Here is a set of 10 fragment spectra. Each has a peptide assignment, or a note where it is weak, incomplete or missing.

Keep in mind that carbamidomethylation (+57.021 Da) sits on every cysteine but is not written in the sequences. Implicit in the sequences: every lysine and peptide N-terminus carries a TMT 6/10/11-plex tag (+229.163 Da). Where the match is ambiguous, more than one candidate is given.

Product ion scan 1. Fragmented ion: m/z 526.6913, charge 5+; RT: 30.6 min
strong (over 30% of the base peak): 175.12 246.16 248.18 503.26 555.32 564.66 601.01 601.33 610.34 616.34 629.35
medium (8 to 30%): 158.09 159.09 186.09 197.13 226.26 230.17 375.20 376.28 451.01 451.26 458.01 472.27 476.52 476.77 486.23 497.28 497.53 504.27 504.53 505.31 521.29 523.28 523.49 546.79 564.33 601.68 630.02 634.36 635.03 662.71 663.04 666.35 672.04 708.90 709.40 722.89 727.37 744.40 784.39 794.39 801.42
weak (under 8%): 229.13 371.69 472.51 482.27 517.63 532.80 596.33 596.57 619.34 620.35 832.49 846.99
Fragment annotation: -
Leading candidate: not identified

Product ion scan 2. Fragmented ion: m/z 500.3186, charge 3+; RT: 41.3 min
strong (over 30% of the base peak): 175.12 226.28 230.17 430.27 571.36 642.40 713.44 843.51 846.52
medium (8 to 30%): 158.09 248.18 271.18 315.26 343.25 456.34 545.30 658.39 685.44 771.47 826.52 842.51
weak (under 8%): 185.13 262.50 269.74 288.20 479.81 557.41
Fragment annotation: -
Leading candidate: no reliable match

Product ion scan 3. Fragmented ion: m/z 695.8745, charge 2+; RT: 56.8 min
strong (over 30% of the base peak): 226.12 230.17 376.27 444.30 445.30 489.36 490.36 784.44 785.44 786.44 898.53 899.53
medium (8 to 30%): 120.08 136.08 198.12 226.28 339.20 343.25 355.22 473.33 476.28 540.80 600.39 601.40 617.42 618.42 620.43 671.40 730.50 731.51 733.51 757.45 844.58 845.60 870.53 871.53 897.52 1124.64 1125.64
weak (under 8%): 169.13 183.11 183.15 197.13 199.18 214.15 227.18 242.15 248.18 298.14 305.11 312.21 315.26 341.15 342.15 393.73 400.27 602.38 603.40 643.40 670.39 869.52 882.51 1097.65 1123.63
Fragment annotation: -
Leading candidate: no confident match

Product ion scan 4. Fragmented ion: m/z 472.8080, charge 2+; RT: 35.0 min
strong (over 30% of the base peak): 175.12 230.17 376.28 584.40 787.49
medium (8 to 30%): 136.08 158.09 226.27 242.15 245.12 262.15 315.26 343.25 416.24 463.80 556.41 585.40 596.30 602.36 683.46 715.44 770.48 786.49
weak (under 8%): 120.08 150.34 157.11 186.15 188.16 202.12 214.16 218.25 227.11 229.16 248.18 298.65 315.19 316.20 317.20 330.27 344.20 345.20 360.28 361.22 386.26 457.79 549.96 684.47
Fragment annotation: {"175.12": "y1", "262.15": "y2", "361.22": "y3", "602.36": "y6", "343.25": "b1", "584.40": "b4", "683.46": "b5", "157.11": "y1-H2O", "158.09": "y1-NH3", "245.12": "y2-NH3", "344.20": "y3-NH3", "315.26": "a1", "556.41": "a4", "463.80": "parent-H2O^2", "242.15": "internal AAV", "230.17": "cleaved tag"}
Leading candidate: LAAVVSR (confidence 0.35); else another sequence or form (confidence 0.65)

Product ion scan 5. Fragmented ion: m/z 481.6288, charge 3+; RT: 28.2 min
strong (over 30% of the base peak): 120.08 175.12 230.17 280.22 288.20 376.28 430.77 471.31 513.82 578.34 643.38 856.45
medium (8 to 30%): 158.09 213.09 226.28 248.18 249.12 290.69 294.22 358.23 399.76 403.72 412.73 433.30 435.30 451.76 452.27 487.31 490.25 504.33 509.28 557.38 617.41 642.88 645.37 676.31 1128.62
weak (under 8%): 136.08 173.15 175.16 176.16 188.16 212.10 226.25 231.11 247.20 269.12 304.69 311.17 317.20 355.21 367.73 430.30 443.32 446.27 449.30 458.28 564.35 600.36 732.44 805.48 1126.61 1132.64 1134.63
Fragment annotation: {"175.12": "y1", "288.20": "y2", "856.45": "y7", "294.22": "b1^2", "399.76": "b3^2", "449.30": "b4^2", "513.82": "b5^2", "578.34": "b6^2", "158.09": "y1-NH3", "311.17": "internal PNV", "230.17": "cleaved tag"}
Leading candidate: KPNVEEIR (confidence 0.80); else KNVPEEIR (confidence 0.05); else another sequence or form (confidence 0.15)
Different peptides fit this precursor.

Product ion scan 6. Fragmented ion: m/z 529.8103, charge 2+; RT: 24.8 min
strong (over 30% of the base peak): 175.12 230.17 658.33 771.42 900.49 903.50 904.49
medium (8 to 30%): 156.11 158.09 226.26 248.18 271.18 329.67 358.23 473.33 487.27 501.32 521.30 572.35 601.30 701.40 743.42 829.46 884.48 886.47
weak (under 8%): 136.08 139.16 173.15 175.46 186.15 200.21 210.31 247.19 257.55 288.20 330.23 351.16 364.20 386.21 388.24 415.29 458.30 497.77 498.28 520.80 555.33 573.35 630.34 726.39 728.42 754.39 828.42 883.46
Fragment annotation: {"175.12": "y1", "288.20": "y2", "572.35": "y5", "701.40": "y6", "358.23": "b1", "487.27": "b2", "658.33": "b4", "771.42": "b5", "158.09": "y1-NH3", "271.18": "y2-NH3", "555.33": "y5-NH3", "754.39": "b5-NH3", "330.23": "a1", "630.34": "a4", "743.42": "a5", "521.30": "parent-NH3^2", "230.17": "cleaved tag"}
Leading candidate: QENGILR (confidence 0.60); else QENGLLR (confidence 0.30)
I/L variants: identical fragment masses.

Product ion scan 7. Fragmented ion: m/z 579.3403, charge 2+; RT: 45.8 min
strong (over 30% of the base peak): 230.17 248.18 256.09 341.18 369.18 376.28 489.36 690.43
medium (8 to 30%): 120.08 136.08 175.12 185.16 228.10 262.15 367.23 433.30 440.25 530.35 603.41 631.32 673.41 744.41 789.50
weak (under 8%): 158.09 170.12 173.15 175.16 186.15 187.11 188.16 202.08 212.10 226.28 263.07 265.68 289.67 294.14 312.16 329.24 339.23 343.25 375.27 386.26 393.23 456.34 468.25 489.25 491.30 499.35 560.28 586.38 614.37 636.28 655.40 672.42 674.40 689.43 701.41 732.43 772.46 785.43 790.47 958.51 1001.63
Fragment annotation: -
Leading candidate: no reliable match

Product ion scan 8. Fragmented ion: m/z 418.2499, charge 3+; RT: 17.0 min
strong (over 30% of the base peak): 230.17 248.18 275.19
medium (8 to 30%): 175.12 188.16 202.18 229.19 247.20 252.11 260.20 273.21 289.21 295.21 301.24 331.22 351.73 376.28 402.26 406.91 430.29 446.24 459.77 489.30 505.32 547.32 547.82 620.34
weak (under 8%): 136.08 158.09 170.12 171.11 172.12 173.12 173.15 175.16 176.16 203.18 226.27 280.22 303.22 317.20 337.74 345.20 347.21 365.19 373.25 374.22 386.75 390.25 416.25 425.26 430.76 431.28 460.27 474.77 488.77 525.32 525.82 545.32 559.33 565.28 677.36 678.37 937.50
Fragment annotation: -
Leading candidate: unknown

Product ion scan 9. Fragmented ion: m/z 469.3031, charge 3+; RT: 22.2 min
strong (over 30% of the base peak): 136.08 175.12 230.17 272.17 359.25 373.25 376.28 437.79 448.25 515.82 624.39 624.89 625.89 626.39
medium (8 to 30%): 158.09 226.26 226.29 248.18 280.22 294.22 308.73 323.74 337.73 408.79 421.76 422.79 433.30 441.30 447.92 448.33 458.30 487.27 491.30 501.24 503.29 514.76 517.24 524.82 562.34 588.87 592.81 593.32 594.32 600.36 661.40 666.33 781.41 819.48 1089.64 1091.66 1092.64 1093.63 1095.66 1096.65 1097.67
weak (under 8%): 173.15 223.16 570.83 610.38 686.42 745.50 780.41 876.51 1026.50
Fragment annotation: {"376.28": "y1", "491.30": "y2", "562.34": "y3", "661.40": "y4", "819.48": "y6", "294.22": "b1^2", "337.73": "b2^2", "745.50": "b3", "373.25": "b3^2", "422.79": "b4^2", "458.30": "b5^2", "515.82": "b6^2", "359.25": "y1-NH3", "230.17": "cleaved tag"}
Leading candidate: KSAVADK (confidence 0.85); else another sequence or form (confidence 0.15)
Bond coverage: 6 of 6 | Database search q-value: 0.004 | Stretches of unproven order: none

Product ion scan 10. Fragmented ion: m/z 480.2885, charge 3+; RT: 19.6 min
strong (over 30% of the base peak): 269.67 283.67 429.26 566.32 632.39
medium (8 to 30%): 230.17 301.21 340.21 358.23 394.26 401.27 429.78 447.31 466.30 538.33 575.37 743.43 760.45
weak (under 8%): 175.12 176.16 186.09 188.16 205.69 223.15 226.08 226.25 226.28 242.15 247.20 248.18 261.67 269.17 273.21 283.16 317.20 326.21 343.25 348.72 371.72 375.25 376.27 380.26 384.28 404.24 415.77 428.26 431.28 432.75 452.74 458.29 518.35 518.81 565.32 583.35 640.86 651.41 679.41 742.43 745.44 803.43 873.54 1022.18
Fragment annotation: -
Leading candidate: no confident match

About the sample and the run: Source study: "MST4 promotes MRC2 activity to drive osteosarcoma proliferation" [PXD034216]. The sample material stems from Homo sapiens. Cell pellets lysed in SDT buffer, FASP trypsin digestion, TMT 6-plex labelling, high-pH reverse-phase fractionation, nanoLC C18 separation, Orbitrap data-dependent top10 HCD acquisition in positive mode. Proteolysis: trypsin. Which instrument and fragmentation? Orbitrap Fusion and HCD.